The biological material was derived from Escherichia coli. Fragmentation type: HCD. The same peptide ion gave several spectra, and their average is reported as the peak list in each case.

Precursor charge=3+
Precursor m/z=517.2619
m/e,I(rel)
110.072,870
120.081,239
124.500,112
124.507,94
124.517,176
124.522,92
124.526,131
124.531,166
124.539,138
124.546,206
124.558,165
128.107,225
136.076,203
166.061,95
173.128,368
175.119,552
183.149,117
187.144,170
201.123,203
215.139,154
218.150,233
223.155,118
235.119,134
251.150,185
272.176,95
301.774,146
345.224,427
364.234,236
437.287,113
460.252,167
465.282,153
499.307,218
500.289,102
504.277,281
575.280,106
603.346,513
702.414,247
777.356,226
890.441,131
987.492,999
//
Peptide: LGMSMDNVVVTLDR (90%)
Modifications: none
Formula: C64H112N18O22S2
Monoisotopic mass: 1548.7640 Da
Protein: Beta-ketoacyl-[acyl-carrier-protein] synthase III (fabH, P0A6R0)
Protein positions: 258-271
Protein's organism: Escherichia coli
Matched peaks:
175.119	y1
504.277	y4
603.346	y5
702.414	y6